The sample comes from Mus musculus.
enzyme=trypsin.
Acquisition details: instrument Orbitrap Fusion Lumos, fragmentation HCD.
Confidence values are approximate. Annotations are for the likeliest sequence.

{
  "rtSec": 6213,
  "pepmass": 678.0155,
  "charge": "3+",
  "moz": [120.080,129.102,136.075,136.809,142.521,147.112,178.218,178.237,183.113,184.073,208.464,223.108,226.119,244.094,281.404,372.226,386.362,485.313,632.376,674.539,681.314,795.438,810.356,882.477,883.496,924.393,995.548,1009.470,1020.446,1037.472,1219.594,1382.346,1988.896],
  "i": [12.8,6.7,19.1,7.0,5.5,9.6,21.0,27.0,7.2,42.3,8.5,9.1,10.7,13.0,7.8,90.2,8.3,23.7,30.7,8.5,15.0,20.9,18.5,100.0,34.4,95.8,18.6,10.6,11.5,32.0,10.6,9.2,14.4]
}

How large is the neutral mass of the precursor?
First m/z − 1.00728, then × 3: 2031.025 Da.

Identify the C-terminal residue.
K (lysine).

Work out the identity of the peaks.
immonium F	120.080
y1-H2O	129.102
immonium Y	136.075
y1	147.112
PQ internal	226.119
EN internal	244.094
y3	372.226
y4	485.313
y5	632.376
b5	681.314
y6	795.438
b6	810.356
y7	882.477
b7	924.393
y8	995.548
b8-NH3	1020.446
b8	1037.472
b10-H2O	1219.594

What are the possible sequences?
LPC[Carbamidomethyl]YFENLLSYFLPQK (confidence 99%)

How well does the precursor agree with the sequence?
The calculated m/z comes out at 678.0131, for an error of +3.5 ppm.

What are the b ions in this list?
b5, b6, b7 and b8.

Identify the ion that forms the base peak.
At m/z 882.477: y7, corresponding to the last 7 residues (SYFLPQK), charge 1+.